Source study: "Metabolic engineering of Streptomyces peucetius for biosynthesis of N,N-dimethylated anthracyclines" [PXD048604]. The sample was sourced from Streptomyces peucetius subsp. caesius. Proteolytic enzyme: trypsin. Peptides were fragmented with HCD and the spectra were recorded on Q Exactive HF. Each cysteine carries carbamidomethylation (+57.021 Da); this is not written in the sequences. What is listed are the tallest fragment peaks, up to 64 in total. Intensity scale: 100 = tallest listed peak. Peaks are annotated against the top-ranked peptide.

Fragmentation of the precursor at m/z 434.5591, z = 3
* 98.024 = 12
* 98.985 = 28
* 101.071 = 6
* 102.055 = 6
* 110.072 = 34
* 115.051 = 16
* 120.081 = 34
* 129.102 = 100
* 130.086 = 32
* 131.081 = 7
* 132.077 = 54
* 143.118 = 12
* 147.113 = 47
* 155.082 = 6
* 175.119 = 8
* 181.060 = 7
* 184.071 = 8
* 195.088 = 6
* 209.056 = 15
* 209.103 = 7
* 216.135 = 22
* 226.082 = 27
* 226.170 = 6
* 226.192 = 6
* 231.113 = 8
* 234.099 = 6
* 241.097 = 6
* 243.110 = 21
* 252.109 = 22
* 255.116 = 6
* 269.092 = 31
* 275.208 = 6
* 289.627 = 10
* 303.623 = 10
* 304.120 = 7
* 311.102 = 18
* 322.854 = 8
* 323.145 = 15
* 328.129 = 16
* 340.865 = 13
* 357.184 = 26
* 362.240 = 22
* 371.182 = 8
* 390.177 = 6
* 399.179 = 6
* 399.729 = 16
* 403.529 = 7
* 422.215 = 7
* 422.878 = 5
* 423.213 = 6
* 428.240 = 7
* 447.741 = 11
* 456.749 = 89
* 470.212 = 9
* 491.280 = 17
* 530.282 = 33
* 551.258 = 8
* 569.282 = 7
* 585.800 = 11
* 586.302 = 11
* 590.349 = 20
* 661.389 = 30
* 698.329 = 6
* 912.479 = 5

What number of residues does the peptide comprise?
A total of 12 residues.

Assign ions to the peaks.
147.113 y1
275.208 y2
362.240 y3
491.280 y4
590.349 y5
661.389 y6
399.729 y7++
428.240 y8++
912.479 y9
456.749 y9++
530.282 y10++
243.110 b2
390.177 b3
129.102 y1-H2O
130.086 y1-NH3
447.741 y9-H2O++
585.800 y11-NH3++
226.082 b2-NH3
569.282 b11-H2O++
115.051 internal GG
195.088 internal GH
209.103 internal HA
216.135 internal SK
252.109 internal GGH
323.145 internal GGHA
399.179 internal FGGH
101.071 immonium Q
102.055 immonium E
110.072 immonium H
120.081 immonium F
586.302 y11-NH3++ M+1

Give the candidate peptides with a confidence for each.
NQFGGHAVESKK
Estimated probability: 0.99

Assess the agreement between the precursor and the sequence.
Error in ppm: +2.4 (calculated m/z 434.5581).

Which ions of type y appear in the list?
y1, y2, y3, y4, y5, y6, y7, y8, y9 and y10.

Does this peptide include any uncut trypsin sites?
Missed after K11; count 1.

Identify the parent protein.
Decarboxylating 6-phosphogluconate dehydrogenase (gnd, A0ABY6I8G8), residues 281 to 292.